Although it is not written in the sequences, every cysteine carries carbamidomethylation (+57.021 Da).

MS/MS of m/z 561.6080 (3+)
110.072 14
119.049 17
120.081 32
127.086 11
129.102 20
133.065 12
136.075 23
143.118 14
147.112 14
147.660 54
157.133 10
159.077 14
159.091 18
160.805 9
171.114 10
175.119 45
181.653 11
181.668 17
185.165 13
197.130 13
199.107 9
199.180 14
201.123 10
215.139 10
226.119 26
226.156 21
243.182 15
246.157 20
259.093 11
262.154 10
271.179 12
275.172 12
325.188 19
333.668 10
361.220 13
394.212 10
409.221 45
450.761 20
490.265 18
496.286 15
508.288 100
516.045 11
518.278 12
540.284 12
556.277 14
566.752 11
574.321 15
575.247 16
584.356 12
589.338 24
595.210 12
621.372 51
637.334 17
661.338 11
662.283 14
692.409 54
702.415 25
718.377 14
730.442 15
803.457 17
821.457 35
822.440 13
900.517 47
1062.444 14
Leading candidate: AM[Oxidation]GLGESAEEAIVAYR (confidence 99%)
Modified residues: oxidation on M2
Elemental formula: C71H115N19O26S
Precursor mass error: +2.4 ppm
Matched intensity: 33%
Bonds covered: 8 of 15
Residues whose order the peaks leave open: A1-E6, A8-E9, A14-Y15
Assigned peaks:
y1 175.119
y3 409.221
y4 508.288
y5 621.372
y6 692.409
y7 821.457
b6 575.247
b7 662.283
b11 1062.444
b4-CH4SO 325.188
Imm-Y 136.075

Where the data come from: The sample material stems from Mycobacterium tuberculosis H37Rv. Proteins were digested with trypsin. The instrument was Orbitrap Eclipse.